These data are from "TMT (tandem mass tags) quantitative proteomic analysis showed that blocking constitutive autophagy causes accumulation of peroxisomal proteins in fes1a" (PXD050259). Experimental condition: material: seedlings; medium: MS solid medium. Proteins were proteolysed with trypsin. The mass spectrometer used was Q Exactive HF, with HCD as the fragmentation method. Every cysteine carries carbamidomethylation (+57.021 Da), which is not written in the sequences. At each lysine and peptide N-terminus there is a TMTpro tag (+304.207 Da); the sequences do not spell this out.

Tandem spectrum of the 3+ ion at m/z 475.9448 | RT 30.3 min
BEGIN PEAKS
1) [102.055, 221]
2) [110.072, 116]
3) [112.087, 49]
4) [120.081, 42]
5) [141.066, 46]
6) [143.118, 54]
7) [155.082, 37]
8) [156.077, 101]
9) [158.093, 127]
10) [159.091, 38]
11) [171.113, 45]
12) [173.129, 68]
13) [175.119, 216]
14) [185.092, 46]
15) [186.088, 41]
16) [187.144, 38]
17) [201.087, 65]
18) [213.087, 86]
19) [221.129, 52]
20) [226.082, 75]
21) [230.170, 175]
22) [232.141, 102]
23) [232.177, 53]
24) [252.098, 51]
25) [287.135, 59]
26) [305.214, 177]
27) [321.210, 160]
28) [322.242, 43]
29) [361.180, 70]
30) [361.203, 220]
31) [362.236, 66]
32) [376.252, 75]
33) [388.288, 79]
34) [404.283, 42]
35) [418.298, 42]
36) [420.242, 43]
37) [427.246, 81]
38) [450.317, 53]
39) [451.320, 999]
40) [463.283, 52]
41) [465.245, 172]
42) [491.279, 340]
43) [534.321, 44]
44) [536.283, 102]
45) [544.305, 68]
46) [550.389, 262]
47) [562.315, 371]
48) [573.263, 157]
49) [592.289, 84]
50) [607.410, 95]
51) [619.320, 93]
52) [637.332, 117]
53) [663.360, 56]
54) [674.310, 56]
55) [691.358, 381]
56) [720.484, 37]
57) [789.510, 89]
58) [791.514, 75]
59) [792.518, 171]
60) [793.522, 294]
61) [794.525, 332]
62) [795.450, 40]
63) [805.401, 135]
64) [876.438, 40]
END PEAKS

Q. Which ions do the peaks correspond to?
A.
102.055 → Imm-E
305.214 → intact tag
362.236 → b1
451.320 → y1
463.283 → a2
491.279 → b2
534.321 → a3
544.305 → b3-H2O
550.389 → y2
562.315 → b3
663.360 → a4
691.358 → b4
805.401 → b5
876.438 → b6

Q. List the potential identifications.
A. {"GEAENAVK": 0.99}
Likely interfering peptide: CATITPDEGR/3 at m/z 475.24, with y1 175.119, y2 232.141, y3 361.180, b2 536.283, y5 573.263, b3 637.332, y6 674.310